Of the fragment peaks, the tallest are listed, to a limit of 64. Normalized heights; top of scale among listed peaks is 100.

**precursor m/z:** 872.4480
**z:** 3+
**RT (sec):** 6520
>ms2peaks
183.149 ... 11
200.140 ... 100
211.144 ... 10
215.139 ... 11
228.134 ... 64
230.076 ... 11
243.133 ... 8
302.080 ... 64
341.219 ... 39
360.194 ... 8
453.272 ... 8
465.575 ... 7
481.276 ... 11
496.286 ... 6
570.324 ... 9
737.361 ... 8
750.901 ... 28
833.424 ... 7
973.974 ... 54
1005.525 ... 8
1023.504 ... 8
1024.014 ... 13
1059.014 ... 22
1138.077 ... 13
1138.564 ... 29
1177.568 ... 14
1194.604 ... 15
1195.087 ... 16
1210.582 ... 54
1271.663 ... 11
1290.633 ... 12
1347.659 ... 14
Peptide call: NILSAAVGTGAEAIHPGFGFLSENSR
Match confidence: high, 90%
Competing matches: nothing close
Mods: none
Molecular formula: C115H179N33O37
Monoisotopic mass: 2614.3140 Da
Precursor mass error: +3.1 ppm
Bond coverage: 7 of 25
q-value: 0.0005
Protein match: Biotin carboxylase (BSQ49_03630, A0A3Q8CYB0)
Location: 65-90
Peak labels:
200.140: a2+
228.134: b2+
341.219: b3+
481.276: b5-H2O+
570.324: b6+
973.974: y19++
1023.504: y20++
1024.014: y20++ iso1
1059.014: y21++
1138.564: b13-NH3+
1194.604: y24++
1210.582: y11+
1347.659: y12+

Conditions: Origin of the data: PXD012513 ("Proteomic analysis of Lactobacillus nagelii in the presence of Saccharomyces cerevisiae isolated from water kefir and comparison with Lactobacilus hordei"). The peptides come from proteins digested with trypsin. Instrument: Q Exactive HF; fragmentation: HCD.